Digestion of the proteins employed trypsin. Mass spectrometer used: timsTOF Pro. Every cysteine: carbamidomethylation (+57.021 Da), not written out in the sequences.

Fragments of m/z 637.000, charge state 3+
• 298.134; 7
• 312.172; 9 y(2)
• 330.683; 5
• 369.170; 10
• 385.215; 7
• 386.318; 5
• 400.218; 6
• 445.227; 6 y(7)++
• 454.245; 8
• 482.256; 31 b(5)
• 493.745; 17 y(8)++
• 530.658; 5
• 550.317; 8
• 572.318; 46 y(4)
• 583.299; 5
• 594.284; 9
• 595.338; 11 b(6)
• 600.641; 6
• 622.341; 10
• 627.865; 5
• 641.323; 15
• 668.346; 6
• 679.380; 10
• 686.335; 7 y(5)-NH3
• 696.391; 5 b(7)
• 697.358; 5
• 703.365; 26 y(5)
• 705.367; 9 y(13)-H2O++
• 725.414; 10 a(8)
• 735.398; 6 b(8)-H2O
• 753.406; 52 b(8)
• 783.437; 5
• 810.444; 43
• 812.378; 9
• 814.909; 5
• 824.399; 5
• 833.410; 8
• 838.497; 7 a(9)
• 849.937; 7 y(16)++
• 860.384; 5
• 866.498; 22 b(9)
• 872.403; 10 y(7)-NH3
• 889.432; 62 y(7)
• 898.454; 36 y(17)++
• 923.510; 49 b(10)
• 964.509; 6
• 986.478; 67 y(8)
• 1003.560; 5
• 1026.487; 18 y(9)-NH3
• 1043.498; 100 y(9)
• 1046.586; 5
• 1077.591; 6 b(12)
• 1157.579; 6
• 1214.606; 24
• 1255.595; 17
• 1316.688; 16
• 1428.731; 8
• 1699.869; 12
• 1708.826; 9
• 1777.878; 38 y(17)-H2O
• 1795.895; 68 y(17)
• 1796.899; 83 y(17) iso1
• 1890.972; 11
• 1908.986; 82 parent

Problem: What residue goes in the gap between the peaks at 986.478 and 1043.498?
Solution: It works out to 57.020, which fits glycine (G) (residue mass 57.021).

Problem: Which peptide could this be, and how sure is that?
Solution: IPAEAITGLGPGEMFIHR
Confidence: 99%

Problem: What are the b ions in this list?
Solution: b5, b6, b7, b8, b9, b10 and b12.

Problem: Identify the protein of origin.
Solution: Carbonic anhydrase (PDIGIT_LOCUS6564, A0A9W4UEG3), residues 139 to 156.

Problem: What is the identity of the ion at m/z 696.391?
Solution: The ion at m/z 696.391 is b(7), corresponding to the first 7 residues (IPAEAIT), charge 1+.

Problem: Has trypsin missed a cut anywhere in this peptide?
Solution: Missed sites: 0.